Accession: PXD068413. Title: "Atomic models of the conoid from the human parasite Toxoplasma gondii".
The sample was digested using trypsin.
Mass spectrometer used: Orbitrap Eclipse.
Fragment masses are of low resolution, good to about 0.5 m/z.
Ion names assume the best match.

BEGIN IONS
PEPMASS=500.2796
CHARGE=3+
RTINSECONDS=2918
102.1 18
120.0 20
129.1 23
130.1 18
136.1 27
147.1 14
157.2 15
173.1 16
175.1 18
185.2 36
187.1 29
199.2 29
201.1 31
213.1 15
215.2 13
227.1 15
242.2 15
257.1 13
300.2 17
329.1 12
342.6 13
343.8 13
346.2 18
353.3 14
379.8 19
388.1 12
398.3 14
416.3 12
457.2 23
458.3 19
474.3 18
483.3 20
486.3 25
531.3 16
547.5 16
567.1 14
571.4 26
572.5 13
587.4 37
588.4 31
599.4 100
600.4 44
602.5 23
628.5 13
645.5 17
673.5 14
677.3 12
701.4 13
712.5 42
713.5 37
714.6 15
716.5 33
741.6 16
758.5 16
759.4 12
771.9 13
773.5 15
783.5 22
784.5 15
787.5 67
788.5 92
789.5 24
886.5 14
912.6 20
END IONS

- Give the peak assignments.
  147.1 y1 +K, 346.2 y3 +AQ, 474.3 y4 +Q, 587.4 y5 +L, 716.5 y6 +E, 787.5 y7 +A, 486.3 b4, 599.4 b5 +L, 300.2 b5++, 712.5 b6 +L, 783.5 b7 +A, 912.6 b8 +E, 129.1 y1-H2O, 571.4 a5, 600.4 b5 isotope

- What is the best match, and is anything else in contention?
  EREALLAELQAQK
Conf.: good

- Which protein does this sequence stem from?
  Spindle assembly abnormal protein 6 N-terminal domain-containing protein (TGME49_306430, S8F1W0), residues 799 to 811.